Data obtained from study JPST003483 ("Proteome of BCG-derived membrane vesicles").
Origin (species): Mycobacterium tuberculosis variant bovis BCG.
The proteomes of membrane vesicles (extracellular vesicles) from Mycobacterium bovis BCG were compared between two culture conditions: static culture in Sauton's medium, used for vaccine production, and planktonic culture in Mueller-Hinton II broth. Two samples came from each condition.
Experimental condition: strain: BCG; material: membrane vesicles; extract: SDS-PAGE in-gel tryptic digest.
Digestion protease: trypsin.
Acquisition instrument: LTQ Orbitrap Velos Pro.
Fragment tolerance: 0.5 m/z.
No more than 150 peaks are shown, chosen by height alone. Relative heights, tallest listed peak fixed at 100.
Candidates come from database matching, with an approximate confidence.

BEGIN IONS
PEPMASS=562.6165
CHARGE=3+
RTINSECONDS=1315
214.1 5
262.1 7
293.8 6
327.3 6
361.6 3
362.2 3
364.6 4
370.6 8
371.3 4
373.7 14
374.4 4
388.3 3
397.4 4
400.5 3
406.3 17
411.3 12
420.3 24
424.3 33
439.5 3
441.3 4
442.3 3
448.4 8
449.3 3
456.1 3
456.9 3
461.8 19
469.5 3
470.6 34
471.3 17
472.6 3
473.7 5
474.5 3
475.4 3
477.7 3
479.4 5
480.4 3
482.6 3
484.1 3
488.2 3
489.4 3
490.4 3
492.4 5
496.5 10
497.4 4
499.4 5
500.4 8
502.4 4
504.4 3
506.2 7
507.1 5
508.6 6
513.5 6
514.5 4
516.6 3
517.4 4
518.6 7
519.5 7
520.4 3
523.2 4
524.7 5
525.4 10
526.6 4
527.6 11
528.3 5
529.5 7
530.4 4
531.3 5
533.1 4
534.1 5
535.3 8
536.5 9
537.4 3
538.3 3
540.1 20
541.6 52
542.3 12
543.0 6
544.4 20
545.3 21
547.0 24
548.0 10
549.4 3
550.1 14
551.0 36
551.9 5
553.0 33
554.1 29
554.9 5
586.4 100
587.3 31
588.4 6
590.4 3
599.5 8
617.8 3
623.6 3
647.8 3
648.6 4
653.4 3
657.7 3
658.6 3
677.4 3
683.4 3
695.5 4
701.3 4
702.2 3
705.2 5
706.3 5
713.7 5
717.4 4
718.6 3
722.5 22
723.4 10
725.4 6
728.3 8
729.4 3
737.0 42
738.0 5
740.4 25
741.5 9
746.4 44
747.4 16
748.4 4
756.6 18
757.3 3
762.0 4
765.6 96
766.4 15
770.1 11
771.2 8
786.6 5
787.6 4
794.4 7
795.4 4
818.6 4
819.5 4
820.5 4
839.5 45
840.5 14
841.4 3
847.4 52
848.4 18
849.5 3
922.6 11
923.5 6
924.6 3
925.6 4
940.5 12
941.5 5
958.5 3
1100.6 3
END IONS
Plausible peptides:
1) [Carbamidomethyl]-VGARPDSVTC[Carbamidomethyl]PDNLK: 0.80
Observed mass: 1684.828 Da
Explained peaks:
m/z 374.4: y3
m/z 489.4: y4
m/z 586.4: y5
m/z 746.4: y6
m/z 373.7: y6++
m/z 847.4: y7
m/z 424.3: y7++
m/z 737.0: y13++
m/z 765.6: y14++
m/z 214.1: b2
m/z 441.3: b4
m/z 653.4: b6
m/z 740.4: b7
m/z 839.5: b8
m/z 420.3: b8++
m/z 940.5: b9
m/z 470.6: b9++
m/z 1100.6: b10
m/z 551.0: b10++
m/z 599.5: b11++
m/z 756.6: y14-H2O++
m/z 411.3: b8-H2O++
m/z 587.3: y5 iso1
m/z 741.5: b7 iso1
m/z 747.4: y6 iso1
m/z 840.5: b8 iso1
m/z 848.4: y7 iso1
m/z 941.5: b9 iso1